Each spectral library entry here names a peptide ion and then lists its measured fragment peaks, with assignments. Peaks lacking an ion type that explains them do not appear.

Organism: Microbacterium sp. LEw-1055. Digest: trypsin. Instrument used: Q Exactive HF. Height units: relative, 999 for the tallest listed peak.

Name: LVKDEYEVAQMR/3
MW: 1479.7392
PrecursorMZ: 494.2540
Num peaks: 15
102.055 350 imm(E)
136.076 820 imm(Y)
158.092 201 y1-NH3+
175.119 557 y1+
185.165 460 a2+
200.103 110 AQ internal
244.129 123 KD internal
245.075 69 DE internal
289.132 133 y2-NH3+
306.158 123 y2+
408.140 64 DEY internal
434.217 366 y3+
505.255 999 y4+
585.322 107 b5+
604.323 610 y5+
Estimated probability: 99%

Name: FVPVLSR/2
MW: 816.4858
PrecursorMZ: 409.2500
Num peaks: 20
70.066 762 imm(P)
72.081 327 imm(V)
86.097 232 imm(L/I)
112.086 15 imm(R-NH3)
120.081 999 imm(F)
158.092 28 y1-NH3+
169.133 450 VP-CO internal
175.119 191 y1+
197.128 213 VP internal
201.123 14 LS internal
219.149 505 a2+
245.125 46 y2-NH3+
247.143 25 b2+
262.150 57 y2+
310.214 17 PVL internal
357.225 15 y3-H2O+
358.209 24 y3-NH3+
375.235 338 y3+
474.302 163 y4+
571.356 307 y5+
Estimated probability: 99%

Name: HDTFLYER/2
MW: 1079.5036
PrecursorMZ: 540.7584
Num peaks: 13
86.097 137 imm(L/I)
110.072 999 imm(H)
112.087 25 imm(R-NH3)
120.081 120 imm(F)
136.076 294 imm(Y)
175.119 148 y1+
231.113 65 TF-H2O internal
235.083 29 b2-H2O+
249.124 75 TF internal
253.092 259 b2+
580.310 24 y4+
828.424 111 y6+
943.448 121 y7+
Estimated probability: 99%